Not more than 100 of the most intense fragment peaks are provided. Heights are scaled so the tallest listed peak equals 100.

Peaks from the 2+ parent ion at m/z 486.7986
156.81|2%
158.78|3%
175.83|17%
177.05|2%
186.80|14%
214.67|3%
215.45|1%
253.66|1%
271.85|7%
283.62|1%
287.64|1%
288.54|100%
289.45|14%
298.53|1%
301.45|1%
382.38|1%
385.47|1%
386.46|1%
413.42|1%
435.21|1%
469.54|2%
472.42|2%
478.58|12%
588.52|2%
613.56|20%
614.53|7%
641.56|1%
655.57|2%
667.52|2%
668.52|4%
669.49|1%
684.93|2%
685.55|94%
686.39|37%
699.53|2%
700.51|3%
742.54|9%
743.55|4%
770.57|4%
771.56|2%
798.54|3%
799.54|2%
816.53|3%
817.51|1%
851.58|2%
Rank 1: RDKTIAIR
Posterior probability: 0.45
Competing matches: other (0.55)
Matched peaks: 288.54 is y(2); 685.55 is b(6); 686.39 is b(6)+i; 668.52 is b(6)-17; 770.57 is a(7); 816.53 is y(7); 817.51 is y(7)+i; 669.49 is b(6)-17+i

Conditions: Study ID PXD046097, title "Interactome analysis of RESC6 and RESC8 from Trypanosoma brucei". The sample was prepared from Trypanosoma brucei. Recorded for this sample: strain: procyclic form 29-13; material: mitochondrial extract; extract: streptavidin pulldown of biotinylated proteins; genotype: RESC8-TurboID, RESC14 RNAi. Protein digestion was performed with trypsin. Acquisition details: instrument Orbitrap Fusion Lumos, fragmentation HCD. Low-resolution MS/MS; allow 0.5 m/z on fragment masses.